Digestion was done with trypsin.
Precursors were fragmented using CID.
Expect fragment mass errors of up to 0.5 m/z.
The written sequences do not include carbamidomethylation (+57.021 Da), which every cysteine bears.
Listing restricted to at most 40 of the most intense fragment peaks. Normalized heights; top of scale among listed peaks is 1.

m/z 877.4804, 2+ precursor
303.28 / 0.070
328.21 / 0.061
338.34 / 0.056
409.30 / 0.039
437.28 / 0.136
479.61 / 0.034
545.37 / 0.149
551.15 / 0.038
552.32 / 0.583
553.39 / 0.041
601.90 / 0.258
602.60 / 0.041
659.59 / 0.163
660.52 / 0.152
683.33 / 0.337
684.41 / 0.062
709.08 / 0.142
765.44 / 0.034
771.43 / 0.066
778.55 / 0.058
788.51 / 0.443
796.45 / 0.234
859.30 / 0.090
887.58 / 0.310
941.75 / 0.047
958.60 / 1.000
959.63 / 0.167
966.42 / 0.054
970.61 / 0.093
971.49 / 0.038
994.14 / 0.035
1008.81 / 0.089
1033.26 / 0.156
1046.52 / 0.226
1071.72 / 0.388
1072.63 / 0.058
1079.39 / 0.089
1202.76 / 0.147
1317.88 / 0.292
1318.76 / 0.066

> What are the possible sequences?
{"(-17.03)-QLLVDMIAVQDLEKR": "confident"}

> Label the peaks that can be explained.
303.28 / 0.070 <y2+>
328.21 / 0.061 <unassigned>
338.34 / 0.056 <b3+>
409.30 / 0.039 <a4+>
437.28 / 0.136 <b4+>
479.61 / 0.034 <unassigned>
545.37 / 0.149 <y4+>
551.15 / 0.038 <unassigned>
552.32 / 0.583 <b5+>
553.39 / 0.041 <b5+ isotope>
601.90 / 0.258 <y10++>
602.60 / 0.041 <unassigned>
659.59 / 0.163 <y11++>
660.52 / 0.152 <unassigned>
683.33 / 0.337 <b6+>
684.41 / 0.062 <b6+ isotope>
709.08 / 0.142 <y12++>
765.44 / 0.034 <y13++>
771.43 / 0.066 <y6-NH3+>
778.55 / 0.058 <b7-H2O+>
788.51 / 0.443 <y6+>
796.45 / 0.234 <b7+>
859.30 / 0.090 <unassigned>
887.58 / 0.310 <y7+>
941.75 / 0.047 <unassigned>
958.60 / 1.000 <y8+>
959.63 / 0.167 <y8+ isotope>
966.42 / 0.054 <unassigned>
970.61 / 0.093 <unassigned>
971.49 / 0.038 <unassigned>
994.14 / 0.035 <unassigned>
1008.81 / 0.089 <unassigned>
1033.26 / 0.156 <unassigned>
1046.52 / 0.226 <unassigned>
1071.72 / 0.388 <y9+>
1072.63 / 0.058 <y9+ isotope>
1079.39 / 0.089 <unassigned>
1202.76 / 0.147 <y10+>
1317.88 / 0.292 <y11+>
1318.76 / 0.066 <y11+ isotope>